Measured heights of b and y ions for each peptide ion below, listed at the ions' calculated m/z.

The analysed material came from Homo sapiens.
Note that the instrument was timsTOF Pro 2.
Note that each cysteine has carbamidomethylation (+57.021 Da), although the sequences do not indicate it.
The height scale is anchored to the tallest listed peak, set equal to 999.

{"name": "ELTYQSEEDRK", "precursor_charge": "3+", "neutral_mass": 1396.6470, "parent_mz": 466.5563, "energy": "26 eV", "mz": [303.21, 382.18, 418.24, 446.21, 527.74, 547.28, 578.27, 634.81, 635.30, 676.33, 722.34, 763.36, 851.38, 891.42], "I": [221, 560, 430, 678, 999, 439, 954, 230, 212, 461, 425, 782, 172, 448], "ion": ["y(2)", "y(6)^2", "y(3)", "y(7)^2", "y(8)^2", "y(4)", "y(9)^2", "y(10)^2", "b(5)", "y(5)", "b(6)", "y(6)", "b(7)", "y(7)"]}

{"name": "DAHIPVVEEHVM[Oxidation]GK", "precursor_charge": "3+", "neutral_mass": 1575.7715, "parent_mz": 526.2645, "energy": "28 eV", "mz": [294.15, 324.13, 351.17, 423.19, 437.21, 450.24, 472.73, 522.26, 534.27, 564.28, 570.79, 587.30, 613.81, 627.33, 633.34, 687.33, 695.86, 715.84, 716.34, 731.38, 732.40, 845.38, 861.45, 944.45, 990.49, 1140.57], "I": [462, 574, 182, 556, 458, 233, 173, 280, 224, 257, 486, 196, 294, 388, 313, 378, 271, 247, 364, 341, 322, 999, 112, 471, 299, 252], "ion": ["y(5)^2", "b(3)", "y(3)", "y(7)^2", "b(4)", "y(4)", "y(8)^2", "y(9)^2", "b(5)", "b(10)^2", "y(10)^2", "y(5)", "b(11)^2", "y(11)^2", "b(6)", "b(12)^2", "y(12)^2", "b(13)^2", "y(6)", "y(13)^2", "b(7)", "y(7)", "b(8)", "y(8)", "b(9)", "y(10)"]}

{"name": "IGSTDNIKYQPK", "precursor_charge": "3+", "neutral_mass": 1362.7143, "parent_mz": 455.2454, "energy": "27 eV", "mz": [244.17, 258.14, 332.19, 372.22, 445.76, 474.22, 503.27, 535.29, 553.80, 560.79, 588.26, 597.31, 609.31, 625.82, 663.38, 701.35, 776.47, 829.44, 890.51, 992.50, 1005.54, 1106.58, 1120.56], "I": [185, 30, 38, 83, 31, 37, 46, 214, 137, 35, 34, 285, 56, 999, 378, 58, 172, 11, 120, 13, 95, 79, 5], "ion": ["y(2)", "b(3)", "y(5)^2", "y(3)", "y(7)^2", "b(5)", "y(8)^2", "y(4)", "y(9)^2", "b(10)^2", "b(6)", "y(10)^2", "b(11)^2", "y(11)^2", "y(5)", "b(7)", "y(6)", "b(8)", "y(7)", "b(9)", "y(8)", "y(9)", "b(10)"]}

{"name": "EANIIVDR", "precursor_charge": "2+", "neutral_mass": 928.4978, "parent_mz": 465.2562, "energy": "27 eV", "mz": [290.15, 315.13, 389.21, 502.30, 541.30, 615.38, 729.43], "I": [360, 465, 316, 999, 472, 391, 627], "ion": ["y(2)", "b(3)", "y(3)", "y(4)", "b(5)", "y(5)", "y(6)"]}